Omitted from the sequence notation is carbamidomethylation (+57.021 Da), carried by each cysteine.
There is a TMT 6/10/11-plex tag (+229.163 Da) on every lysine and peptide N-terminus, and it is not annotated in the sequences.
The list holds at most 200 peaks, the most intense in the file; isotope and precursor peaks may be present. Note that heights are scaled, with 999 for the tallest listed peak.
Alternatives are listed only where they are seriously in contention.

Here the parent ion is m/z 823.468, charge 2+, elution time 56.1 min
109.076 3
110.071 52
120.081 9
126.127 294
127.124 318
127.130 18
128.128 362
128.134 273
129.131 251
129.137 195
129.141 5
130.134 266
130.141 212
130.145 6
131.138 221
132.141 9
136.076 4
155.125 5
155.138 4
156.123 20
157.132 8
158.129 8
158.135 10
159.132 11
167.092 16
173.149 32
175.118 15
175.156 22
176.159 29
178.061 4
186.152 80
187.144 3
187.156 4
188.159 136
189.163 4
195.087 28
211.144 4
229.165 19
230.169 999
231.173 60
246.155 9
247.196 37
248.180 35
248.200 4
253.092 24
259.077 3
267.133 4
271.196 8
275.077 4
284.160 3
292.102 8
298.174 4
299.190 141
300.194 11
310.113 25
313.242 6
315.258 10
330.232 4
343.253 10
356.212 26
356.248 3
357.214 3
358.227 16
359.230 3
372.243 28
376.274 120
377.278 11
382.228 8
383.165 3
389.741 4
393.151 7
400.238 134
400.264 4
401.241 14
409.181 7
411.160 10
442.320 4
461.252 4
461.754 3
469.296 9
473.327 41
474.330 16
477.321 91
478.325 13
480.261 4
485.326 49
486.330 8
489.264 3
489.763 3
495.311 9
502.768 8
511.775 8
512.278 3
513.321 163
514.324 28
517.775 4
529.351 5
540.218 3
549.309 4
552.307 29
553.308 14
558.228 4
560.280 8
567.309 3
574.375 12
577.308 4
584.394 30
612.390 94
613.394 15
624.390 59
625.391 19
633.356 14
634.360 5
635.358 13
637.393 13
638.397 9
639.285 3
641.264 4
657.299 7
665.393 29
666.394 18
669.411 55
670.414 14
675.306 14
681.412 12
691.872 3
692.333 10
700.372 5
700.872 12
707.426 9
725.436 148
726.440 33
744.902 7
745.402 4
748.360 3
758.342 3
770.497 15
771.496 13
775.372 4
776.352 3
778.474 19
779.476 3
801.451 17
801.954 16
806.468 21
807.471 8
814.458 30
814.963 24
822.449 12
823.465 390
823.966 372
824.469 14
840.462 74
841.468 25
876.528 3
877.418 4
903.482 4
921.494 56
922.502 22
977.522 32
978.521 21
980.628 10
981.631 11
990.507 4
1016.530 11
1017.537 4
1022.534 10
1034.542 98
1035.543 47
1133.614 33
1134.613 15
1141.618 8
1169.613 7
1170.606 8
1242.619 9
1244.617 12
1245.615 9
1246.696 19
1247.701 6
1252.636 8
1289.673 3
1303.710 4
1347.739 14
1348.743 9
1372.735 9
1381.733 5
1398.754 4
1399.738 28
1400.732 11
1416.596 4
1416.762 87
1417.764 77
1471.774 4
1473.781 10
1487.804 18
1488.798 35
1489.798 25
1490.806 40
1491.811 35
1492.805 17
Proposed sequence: S[-18.0106]TLVGHDTFTK
Match confidence: 0.90
Mods: dehydration on S1
Molecular formula: C69[13C]8H122N16[15N]2O21
Explained intensity: 81%
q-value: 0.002
Protein match: Streptavidin (P22629)
Location: 146-156
Organism: Streptomyces avidinii
Residues whose order the peaks leave open: none
Peak assignments:
110.07,immonium H
120.08,immonium F
126.13,tag reporter
127.12,tag reporter
127.13,tag reporter
128.13,tag reporter
128.13,tag reporter
129.13,tag reporter
129.14,tag reporter
129.14,tag reporter
130.13,tag reporter
130.14,tag reporter
130.15,tag reporter
131.14,tag reporter
132.14,tag reporter isotope
167.09,internal-GH-CO
195.09,internal-GH
230.17,tag ion
231.17,tag ion isotope
253.09,internal-HD
271.20,a1
299.19,b1
300.19,b1 isotope
310.11,internal-GHD
372.24,a2
376.27,y1
377.28,y1 isotope
382.23,b2-H2O
400.24,b2
401.24,b2 isotope
409.18,internal-VGHD
411.16,internal-GHDT
461.25,b7++
461.75,b7++ isotope
477.32,y2
478.33,y2 isotope
480.26,y6-H2O++
485.33,a3
486.33,a3 isotope
489.26,y6++
489.76,y6++ isotope
495.31,b3-H2O
502.77,b8-H2O++
511.78,b8++
512.28,b8++ isotope
513.32,b3
514.32,b3 isotope
517.78,y7++
567.31,y8++
584.39,a4
612.39,b4
613.39,b4 isotope
624.39,y3
625.39,y3 isotope
669.41,b5
670.41,b5 isotope
707.43,y4-H2O
725.44,y4
726.44,y4 isotope
778.47,a6
779.48,a6 isotope
806.47,b6
807.47,b6 isotope
814.46,prec-H2O++
814.96,prec-H2O++ isotope
823.47,prec++
823.97,prec++ isotope
824.47,prec++ 2nd isotope
840.46,y5
841.47,y5 isotope
903.48,b7-H2O
921.49,b7
922.50,b7 isotope
977.52,y6
978.52,y6 isotope
1016.53,y7-H2O
1017.54,y7-H2O isotope
1022.53,b8
1034.54,y7
1035.54,y7 isotope
1133.61,y8
1134.61,y8 isotope
1141.62,a9
1169.61,b9
1246.70,y9
1247.70,y9 isotope
1252.64,b10-H2O
1347.74,y10
1348.74,y10 isotope

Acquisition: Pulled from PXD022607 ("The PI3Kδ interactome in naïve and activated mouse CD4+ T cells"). The sample under study is from Mus musculus. Affinity purification of biotin-tagged PI3K p110δ from primary mouse CD4+ T cells, compared with control purifications from BirA-only mice, identifies the p110δ interactome. Purifications from unstimulated and TCR-stimulated cells were compared, and the interactome of naïve CD4+ T cells was compared with that of IL-2-expanded T cell blasts. Three independent experiments were TMT10plex-labelled and pooled. Cleaved with trypsin. Setup: Q Exactive Plus, HCD.